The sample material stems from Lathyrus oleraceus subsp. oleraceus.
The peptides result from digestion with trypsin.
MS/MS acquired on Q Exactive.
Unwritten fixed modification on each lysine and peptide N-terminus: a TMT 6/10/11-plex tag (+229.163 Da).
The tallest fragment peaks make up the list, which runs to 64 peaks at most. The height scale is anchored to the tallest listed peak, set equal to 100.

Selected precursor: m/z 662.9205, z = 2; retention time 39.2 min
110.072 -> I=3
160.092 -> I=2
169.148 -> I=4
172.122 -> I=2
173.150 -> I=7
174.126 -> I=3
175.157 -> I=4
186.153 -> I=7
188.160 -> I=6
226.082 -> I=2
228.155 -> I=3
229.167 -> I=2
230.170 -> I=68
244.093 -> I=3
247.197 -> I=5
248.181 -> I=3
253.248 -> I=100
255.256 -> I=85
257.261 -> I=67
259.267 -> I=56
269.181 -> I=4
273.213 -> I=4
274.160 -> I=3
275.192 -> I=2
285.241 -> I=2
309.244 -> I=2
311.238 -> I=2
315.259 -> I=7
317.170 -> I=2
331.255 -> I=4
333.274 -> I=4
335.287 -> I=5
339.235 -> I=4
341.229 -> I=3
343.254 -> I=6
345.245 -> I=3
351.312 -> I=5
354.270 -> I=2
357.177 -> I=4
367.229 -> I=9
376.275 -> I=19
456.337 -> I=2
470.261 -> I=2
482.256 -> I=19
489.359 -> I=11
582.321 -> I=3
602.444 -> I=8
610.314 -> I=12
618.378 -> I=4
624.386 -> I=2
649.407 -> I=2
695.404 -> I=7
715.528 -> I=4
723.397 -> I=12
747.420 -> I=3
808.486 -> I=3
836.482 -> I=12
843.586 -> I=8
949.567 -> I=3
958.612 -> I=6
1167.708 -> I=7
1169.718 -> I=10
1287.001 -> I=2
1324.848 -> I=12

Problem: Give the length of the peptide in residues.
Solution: Length: 7 residues.

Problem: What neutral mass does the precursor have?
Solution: Taking the proton mass 1.00728 off the m/z and then multiplying by 2 gives 1323.826 Da.

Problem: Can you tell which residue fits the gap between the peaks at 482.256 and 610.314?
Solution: It works out to 128.058, which fits glutamine (Q) (residue mass 128.059).

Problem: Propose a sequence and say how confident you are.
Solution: HDQLLIK (confidence 99%)

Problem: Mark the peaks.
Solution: 110.072 immonium H; 230.170 cleaved tag; 339.235 a1; 367.229 b1; 376.275 y1; 482.256 b2; 489.359 y2; 582.321 a3; 602.444 y3; 610.314 b3; 695.404 a4; 715.528 y4; 723.397 b4; 808.486 a5; 836.482 b5; 843.586 y5; 949.567 b6; 958.612 y6

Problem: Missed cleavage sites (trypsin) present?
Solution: No missed cleavages.

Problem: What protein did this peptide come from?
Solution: Enoyl reductase (ER) domain-containing protein (KIW84_012628, A0A9D5BI80, Pisum sativum), residues 47 to 53; it is shared, with other genes numbering 1.

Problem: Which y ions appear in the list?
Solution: y1, y2, y3, y4, y5 and y6.

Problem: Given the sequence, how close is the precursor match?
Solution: Computed m/z 662.9213, giving -1.2 ppm error.